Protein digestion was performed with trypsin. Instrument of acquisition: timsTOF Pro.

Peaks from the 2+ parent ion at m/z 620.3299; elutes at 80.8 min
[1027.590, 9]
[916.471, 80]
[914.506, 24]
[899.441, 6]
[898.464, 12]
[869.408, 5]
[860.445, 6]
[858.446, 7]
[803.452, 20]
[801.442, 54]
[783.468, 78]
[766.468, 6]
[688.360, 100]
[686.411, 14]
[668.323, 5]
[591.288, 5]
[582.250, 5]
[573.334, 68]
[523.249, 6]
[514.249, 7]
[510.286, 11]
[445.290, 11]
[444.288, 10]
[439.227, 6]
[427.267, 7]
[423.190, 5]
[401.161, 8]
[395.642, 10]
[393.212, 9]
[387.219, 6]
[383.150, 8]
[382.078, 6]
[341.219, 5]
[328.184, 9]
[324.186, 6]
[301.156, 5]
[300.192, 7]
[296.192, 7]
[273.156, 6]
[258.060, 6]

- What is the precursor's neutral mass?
  By the relation M = (m/z − 1.00728) × 2, M is 1238.645 Da.

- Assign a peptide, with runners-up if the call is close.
  1. [-17.0265]-QVLDLDEGVIR: confident, 99%

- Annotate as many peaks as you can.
  296.192: a3, 324.186: b3, 328.184: internal VLD, 427.267: y4-17, 444.288: y4, 573.334: y5, 688.360: y6, 801.442: y7, 898.464: y8-18, 899.441: y8-17, 916.471: y8

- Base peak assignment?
  The m/z 688.360 peak is y6, meaning the last 6 residues (DEGVIR), charge 1+.